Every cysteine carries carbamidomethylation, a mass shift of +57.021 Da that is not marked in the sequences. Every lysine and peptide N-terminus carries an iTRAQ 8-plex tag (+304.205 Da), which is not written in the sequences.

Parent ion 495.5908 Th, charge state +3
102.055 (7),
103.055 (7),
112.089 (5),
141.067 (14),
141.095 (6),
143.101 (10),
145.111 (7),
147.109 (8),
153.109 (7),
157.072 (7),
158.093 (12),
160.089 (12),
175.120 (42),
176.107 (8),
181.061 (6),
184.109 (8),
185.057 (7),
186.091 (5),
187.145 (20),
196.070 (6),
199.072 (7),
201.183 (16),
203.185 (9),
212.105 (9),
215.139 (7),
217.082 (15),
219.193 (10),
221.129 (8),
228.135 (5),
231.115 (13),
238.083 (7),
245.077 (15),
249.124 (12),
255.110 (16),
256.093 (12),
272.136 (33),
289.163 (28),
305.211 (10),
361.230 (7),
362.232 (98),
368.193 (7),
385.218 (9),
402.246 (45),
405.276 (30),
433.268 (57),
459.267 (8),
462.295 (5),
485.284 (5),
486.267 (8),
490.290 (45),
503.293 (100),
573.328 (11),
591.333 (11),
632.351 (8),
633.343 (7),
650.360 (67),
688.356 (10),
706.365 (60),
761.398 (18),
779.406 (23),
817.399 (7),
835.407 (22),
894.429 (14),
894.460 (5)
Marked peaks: 102.055 [Imm-E], 158.093 [y(1)-17], 175.120 [y(1)], 187.145 [internal TL-28], 199.072 [internal TD-18], 215.139 [internal TL], 217.082 [internal TD], 221.129 [internal FT-28], 228.135 [internal LN], 245.077 [internal DE], 249.124 [internal FT], 272.136 [y(2)-17], 289.163 [y(2)], 305.211 [whole tag], 362.232 [b(1)], 385.218 [y(3)-17], 402.246 [y(3)], 405.276 [a(2)], 433.268 [b(2)], 462.295 [a(3)], 485.284 [y(4)-18], 486.267 [y(4)-17], 490.290 [b(3)], 503.293 [y(4)], 573.328 [b(4)-18], 591.333 [b(4)], 632.351 [y(5)-18], 633.343 [y(5)-17], 650.360 [y(5)], 688.356 [b(5)-18], 706.365 [b(5)], 761.398 [y(6)-18], 779.406 [y(6)], 817.399 [b(6)-18], 835.407 [b(6)], 894.429 [y(7)]
Peptide matches:
  GAGTDEFTLNR [near certain]
Molecular formula: C56[13C]7H101N18[15N]O22 | Monoisotopic mass: 1483.7574 Da | Mass error: -4.6 ppm | Bonds covered: 10 of 10 | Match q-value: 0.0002 | Source protein: Annexin A3 (Anxa3, O35639) | Taxon: Mus musculus | Precursor neutral mass: 1483.751 Da

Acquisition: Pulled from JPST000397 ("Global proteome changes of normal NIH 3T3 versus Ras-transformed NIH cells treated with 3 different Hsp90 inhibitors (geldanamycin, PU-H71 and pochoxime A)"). Sample: Mus musculus. Conditions of this sample: material: cultured fibroblast cells; time: 24 h treatment; medium: DMEM with 10% fetal bovine serum; mixed in run: normal NIH-3T3 and Ras-transformed NIH-3T3 cells treated with vehicle (DMSO), geldanamycin, PU-H71 or pochoxime A. Proteolysis was carried out with trypsin. These spectra were measured on TripleTOF 5600.